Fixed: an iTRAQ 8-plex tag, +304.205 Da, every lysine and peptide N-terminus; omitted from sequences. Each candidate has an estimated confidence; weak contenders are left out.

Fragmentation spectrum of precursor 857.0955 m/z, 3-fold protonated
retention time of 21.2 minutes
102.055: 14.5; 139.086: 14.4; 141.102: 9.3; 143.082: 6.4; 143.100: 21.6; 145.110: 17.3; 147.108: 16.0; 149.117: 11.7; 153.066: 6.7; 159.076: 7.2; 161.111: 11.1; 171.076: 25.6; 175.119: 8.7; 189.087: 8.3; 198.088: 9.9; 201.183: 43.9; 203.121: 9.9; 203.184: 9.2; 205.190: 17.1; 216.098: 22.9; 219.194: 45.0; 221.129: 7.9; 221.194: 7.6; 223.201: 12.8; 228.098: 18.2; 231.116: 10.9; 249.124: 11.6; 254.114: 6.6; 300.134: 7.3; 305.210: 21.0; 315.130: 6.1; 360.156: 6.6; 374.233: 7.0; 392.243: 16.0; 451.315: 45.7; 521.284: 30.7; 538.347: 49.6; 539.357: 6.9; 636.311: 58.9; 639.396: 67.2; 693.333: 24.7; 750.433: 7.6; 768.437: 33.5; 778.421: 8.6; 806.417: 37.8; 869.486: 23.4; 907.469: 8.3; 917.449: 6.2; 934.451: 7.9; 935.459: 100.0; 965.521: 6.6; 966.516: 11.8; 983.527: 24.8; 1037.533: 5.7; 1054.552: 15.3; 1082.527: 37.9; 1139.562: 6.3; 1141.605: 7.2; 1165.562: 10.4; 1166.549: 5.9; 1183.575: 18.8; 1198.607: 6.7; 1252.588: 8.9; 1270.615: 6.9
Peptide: SEN[+0.9840]GLEFTSTGSANTETSK
Confidence: very high
Molecular formula: C93[13C]14H173N27[15N]2O43
Theoretical neutral mass: 2568.2652 Da
Mass error: -0.2 ppm
Matched intensity: 67%
Backbone bonds with an ion: 17 of 18
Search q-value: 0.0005
From protein: Non-selective voltage-gated ion channel VDAC1 (A0A3Q1FGM4)
Protein positions: 35-53
Taxon: Acanthochromis polyacanthus
Measured neutral mass: 2568.265 Da
Residues whose order the peaks leave open: S12-A13
Assignments:
- b6, 935.459
- y3, 639.396
- b3, 636.311
- y2, 538.347
- y1, 451.315
- b7, 1082.527
- b5, 806.417
- y4, 768.437
- b2, 521.284
- internal TS-H2O, 171.076
- y6, 983.527
- b4, 693.333
- y5, 869.486
- internal NT, 216.098
- whole tag, 305.210
- b8, 1183.575
- b1, 392.243
- Imm-E, 102.055
- internal FT, 249.124
- b8-H2O, 1165.562
- internal NT-H2O, 198.088
- b9-H2O, 1252.588
- a5, 778.421
- a6, 907.469
- internal TS, 189.087
- internal FT-CO, 221.129
- y4-H2O, 750.433
- y8, 1141.605
- internal TG, 159.076
- b9, 1270.615
- y9, 1198.607
- y6-H2O, 965.521
- b6-H2O, 917.449
- b8-NH3, 1166.549
- y7-NH3, 1037.533

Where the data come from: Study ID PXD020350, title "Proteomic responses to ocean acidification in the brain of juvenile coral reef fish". The biological material was derived from Acanthochromis polyacanthus. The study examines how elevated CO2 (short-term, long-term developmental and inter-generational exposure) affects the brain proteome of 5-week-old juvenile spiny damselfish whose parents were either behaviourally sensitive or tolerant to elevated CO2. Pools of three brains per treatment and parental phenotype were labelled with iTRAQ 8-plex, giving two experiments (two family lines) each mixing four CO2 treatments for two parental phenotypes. Whole brain proteins from AllPrep flow-through, acetone precipitated, urea lysis, trypsin digestion, Sep-Pak desalting, iTRAQ 8-plex labelling of pooled samples, SCX fractionation into 15 fractions, nanoLC-MS/MS on Q Exactive HF, positive mode, top-10 HCD, three technical replicates. The sample: material: whole brain; time: juvenile, 5 weeks old; extract: protein, tryptic peptides, SCX fractionated; mixed channels: control and elevated CO2 (short-term, long-term, inter-generational) for sensitive and tolerant parental phenotypes. Peptides were generated by digestion with trypsin. The instrument in this experiment was Q Exactive HF.